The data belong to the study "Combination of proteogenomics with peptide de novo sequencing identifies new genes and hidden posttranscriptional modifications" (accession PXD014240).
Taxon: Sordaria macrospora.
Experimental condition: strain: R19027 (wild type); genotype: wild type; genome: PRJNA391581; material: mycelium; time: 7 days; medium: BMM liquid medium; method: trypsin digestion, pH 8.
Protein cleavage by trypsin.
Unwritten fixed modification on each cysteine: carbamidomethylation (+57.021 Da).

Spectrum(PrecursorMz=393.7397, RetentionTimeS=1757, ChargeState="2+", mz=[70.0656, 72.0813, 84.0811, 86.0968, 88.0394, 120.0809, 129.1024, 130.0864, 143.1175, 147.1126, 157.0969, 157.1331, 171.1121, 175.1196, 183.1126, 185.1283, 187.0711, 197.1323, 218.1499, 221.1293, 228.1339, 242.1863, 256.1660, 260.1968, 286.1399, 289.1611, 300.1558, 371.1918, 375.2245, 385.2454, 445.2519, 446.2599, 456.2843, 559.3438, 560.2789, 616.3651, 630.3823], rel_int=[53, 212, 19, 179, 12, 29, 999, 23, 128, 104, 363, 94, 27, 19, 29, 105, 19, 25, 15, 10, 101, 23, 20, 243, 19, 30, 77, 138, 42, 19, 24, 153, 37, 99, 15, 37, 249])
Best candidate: GVALADIK
P(correct): 99%
PTMs: none
Molecular formula: C35H63N9O11
Explained intensity: 91%
Bond coverage: 6 of 7
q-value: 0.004
Source protein: alpha-amylase (SMACR_03618, A0A8S9A1M9)
Location: 192-199
Neutral mass: 785.465 Da
Peptide ends: one end was not made by the enzyme
Stretches of unproven order: G1-V2
What each peak is: 72.0813 is imm V; 84.0811 is imm K-NH3; 86.0968 is imm L/I; 88.0394 is imm D; 129.1024 is a2+; 130.0864 is y1-NH3+; 143.1175 is int(VA-CO); 147.1126 is y1+; 157.0969 is b2+; 157.1331 is int(AL-CO); 171.1121 is int(VA); 185.1283 is int(AL); 187.0711 is int(AD); 228.1339 is b3+; 242.1863 is y2-H2O+; 256.1660 is int(ALA); 260.1968 is y2+; 300.1558 is int(LAD); 371.1918 is int(ALAD); 375.2245 is y3+; 446.2599 is y4+; 559.3438 is y5+; 630.3823 is y6+